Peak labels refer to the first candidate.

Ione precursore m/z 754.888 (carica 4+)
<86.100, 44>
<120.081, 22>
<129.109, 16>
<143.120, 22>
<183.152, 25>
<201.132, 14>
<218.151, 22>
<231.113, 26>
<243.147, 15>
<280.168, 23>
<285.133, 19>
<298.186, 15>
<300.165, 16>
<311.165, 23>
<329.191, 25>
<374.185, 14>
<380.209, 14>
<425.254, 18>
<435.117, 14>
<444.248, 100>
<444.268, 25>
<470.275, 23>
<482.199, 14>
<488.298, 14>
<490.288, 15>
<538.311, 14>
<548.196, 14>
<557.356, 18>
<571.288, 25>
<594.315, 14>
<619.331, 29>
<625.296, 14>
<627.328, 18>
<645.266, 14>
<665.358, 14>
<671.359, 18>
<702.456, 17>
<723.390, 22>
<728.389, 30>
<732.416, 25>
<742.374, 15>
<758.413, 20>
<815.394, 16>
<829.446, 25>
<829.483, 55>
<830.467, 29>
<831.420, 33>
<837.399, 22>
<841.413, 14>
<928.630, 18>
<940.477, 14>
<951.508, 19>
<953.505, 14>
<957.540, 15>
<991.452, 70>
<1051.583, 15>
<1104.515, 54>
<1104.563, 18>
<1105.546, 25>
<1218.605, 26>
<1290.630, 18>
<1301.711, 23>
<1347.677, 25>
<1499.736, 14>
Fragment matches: 120.081 [imm. F]; 143.120 [a2]; 218.151 [y2]; 435.117 [internal C[Carbamidomethyl]C[Carbamidomethyl]N]; 444.248 [y4]; 548.196 [internal LC[Carbamidomethyl]C[Carbamidomethyl]N]; 671.359 [y6]; 742.374 [y13-NH3²⁺]; 831.420 [y7]; 991.452 [y8]; 1104.515 [y9]; 1290.630 [y11]; 1301.711 [b11]; 1499.736 [b13-NH3]
Hits:
- GLQLSLLEHFYSQPLSVLC[Carbamidomethyl]C[Carbamidomethyl]NLPEAK [0.90]
Modifications: carbamidomethylation on C19 and carbamidomethylation on C20 | Chemical formula: C135H214N34O40S2 | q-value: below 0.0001 | Taxon: Homo sapiens | Precursor neutral mass: 3015.523 Da

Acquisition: Species of origin: Homo sapiens. Sample details: strain: 585A1 induced pluripotent stem cell line; material: cells. Digestion was done with trypsin. Recorded on TripleTOF 5600.